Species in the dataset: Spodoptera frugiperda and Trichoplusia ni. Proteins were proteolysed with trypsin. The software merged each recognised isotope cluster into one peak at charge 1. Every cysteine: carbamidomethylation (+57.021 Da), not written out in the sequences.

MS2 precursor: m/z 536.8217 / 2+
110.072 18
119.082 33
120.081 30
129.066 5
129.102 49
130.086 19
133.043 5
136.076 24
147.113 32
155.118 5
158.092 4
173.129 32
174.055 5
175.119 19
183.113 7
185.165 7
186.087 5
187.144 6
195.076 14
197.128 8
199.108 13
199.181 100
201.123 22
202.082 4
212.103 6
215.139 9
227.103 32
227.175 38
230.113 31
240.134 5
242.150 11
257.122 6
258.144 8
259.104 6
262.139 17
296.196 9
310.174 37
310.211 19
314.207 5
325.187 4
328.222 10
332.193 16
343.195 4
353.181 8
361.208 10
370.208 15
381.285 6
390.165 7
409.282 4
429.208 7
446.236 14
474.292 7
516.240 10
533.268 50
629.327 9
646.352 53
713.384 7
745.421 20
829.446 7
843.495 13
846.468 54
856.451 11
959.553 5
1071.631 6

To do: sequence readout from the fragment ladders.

The uncharged mass of the precursor at m/z 536.8217 (2+) is 1071.629 Da.

For the y series, read from the C-terminus and start from water plus a proton (19.018):
y1 147.113: +128.095 = K
y3 332.193: +185.080 = a mass that would fit A + N, or G + Q
y4 446.236: +114.043 = N
y5 533.268: +87.032 = S
y6 646.352: +113.084 = L/I
y7 745.421: +99.069 = V
y8 846.468: +101.047 = T
y9 959.553: +113.085 = L/I
Beyond the last y ion, up to the whole peptide (MH+): 113.08 = L/I

The b-ion series, read from the N-terminus, with a start of 1.007 (one proton):
b2 227.175: +226.168 = a gap consistent with L/I + L/I
b3 328.222: +101.047 = T

Combined: LLTVLSN[gap 185.080]K. These steps give only the mass of each gap. Read L as L or I.

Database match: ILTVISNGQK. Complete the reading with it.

Gap 185.080 -> GQ (185.080)
Total: 1071.629 Da calculated, 1071.629 Da from the precursor.

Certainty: high
Peaks accounted for:
ion	m/z
a2	199.181
y8	846.468
y6	646.352
y5	533.268
y1-18	129.102
b2	227.175
int TV-28	173.129
y1	147.113
int TV	201.123
y7	745.421
b3-18	310.211
y1-17	130.086
y3	332.193
y4	446.236
y5-17	516.240
b3	328.222
int LT	215.139
int LTV-18	296.196
y6-17	629.327
int LT-18	197.128
y2-17	258.144
int TV-18	183.113
y8-17	829.446
y4-17	429.208
int LT-28	187.144
int SNG	259.104
y9	959.553
int LTV	314.207
int GQ	186.087
int SN	202.082
int GQ-28	158.092
b4-18	409.282